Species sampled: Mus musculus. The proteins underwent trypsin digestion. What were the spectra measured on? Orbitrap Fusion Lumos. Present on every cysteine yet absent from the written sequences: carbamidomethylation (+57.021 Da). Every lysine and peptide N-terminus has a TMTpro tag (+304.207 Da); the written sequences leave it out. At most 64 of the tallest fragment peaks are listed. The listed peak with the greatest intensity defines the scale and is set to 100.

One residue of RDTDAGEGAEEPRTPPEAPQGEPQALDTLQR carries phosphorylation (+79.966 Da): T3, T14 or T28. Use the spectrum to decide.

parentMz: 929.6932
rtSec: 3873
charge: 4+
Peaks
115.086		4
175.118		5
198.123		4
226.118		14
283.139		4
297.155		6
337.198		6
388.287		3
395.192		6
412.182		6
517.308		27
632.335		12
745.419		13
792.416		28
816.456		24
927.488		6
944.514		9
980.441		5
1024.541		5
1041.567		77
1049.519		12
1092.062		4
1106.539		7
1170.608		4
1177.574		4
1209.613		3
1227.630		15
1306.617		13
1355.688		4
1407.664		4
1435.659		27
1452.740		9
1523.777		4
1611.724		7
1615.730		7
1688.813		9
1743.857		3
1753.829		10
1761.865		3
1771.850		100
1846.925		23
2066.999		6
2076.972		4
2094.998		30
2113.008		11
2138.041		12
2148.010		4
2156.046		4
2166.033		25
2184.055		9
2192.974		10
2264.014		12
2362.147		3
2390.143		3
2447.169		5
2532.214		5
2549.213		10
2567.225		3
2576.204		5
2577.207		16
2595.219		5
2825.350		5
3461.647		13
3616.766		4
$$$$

RDTDAGEGAEEPRT(ph)PPEAPQGEPQALDTLQR, modified at T14. The observation of b4 at 792.416, b10 at 1306.617 and b11 at 1435.659 is consistent with T14 and inconsistent with T3. It is T14, and not T28, that fits y4 at 517.308, y7 at 816.456 and y9 at 1041.567.

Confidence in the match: secure, 99%
Peak assignments: {"175.118": "y1", "198.123": "int PQ-CO", "226.118": "int PQ", "283.139": "int PQG", "297.155": "int APQ", "395.192": "int PPEA", "412.182": "int PQGE", "517.308": "y4", "632.335": "y5", "745.419": "y6", "792.416": "b4", "816.456": "y7", "927.488": "y8-NH3", "944.514": "y8", "1024.541": "y9-NH3", "1041.567": "y9", "1049.519": "b7", "1092.062": "y20-H3PO4^2", "1106.539": "b8", "1170.608": "y10", "1177.574": "b9", "1209.613": "y11-H2O", "1227.630": "y11", "1306.617": "b10", "1355.688": "y12", "1407.664": "a11", "1435.659": "b11", "1452.740": "y13", "1523.777": "y14", "1688.813": "b13", "1771.850": "b14-H3PO4", "1846.925": "y17", "2094.998": "b17-H3PO4", "2166.033": "b18-H3PO4", "2184.055": "y19", "2192.974": "b17", "2264.014": "b18", "2577.207": "b22-H3PO4"}